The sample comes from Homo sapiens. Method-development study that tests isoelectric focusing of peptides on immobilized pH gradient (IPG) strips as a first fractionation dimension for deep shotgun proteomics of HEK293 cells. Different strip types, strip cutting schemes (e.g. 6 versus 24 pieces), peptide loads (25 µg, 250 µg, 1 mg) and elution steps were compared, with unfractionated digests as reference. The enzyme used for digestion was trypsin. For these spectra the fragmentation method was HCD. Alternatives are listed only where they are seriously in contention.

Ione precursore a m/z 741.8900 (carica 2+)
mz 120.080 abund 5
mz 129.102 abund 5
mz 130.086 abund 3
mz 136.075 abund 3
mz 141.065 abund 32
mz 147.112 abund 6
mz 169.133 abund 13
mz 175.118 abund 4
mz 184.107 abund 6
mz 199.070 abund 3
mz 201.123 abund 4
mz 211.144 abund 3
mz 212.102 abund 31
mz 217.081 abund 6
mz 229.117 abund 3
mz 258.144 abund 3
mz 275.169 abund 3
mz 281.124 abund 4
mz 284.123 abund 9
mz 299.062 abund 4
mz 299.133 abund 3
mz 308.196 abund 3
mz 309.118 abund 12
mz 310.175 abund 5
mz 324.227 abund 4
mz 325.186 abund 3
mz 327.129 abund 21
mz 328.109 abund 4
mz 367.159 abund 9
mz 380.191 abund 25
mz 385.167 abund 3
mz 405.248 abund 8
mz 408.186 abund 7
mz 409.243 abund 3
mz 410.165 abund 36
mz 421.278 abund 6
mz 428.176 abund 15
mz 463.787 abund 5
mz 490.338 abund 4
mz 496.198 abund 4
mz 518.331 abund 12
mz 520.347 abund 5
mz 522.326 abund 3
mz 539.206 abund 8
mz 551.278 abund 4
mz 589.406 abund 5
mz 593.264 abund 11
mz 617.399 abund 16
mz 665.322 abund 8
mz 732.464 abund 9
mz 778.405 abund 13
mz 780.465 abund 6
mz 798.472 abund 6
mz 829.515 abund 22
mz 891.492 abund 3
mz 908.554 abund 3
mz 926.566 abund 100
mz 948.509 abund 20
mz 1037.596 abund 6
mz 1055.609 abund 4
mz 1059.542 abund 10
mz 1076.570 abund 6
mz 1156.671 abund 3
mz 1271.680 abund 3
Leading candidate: [Carbamyl]-PADTEPPPLLVYK
How sure: 0.99
Other contenders: none
Modified residues: carbamylation on the N-terminus
Theoretical neutral mass: 1481.7766 Da
Mass error: -7.5 ppm
Matched intensity: 66%
Bonds covered: 11 of 12
Observed mass: 1481.765 Da
Explained peaks:
147.112,y1
310.175,y2
409.243,y3
522.326,y4
732.464,y6
829.515,y7
926.566,y8
463.787,y8++
1055.609,y9
1271.680,y11
141.065,b1
212.102,b2
327.129,b3
428.176,b4
129.102,y1-H2O
130.086,y1-NH3
1037.596,y9-H2O
309.118,b3-H2O
410.165,b4-H2O
539.206,b5-H2O
184.107,a2
299.133,a3
199.070,int. DT-H2O
211.144,int. PL
217.081,int. DT
308.196,int. PPL
324.227,int. PLL
405.248,int. PPPL
421.278,int. PPLL
518.331,int. PPPLL
520.347,int. PPLLV
617.399,int. PPPLLV
136.075,imm Y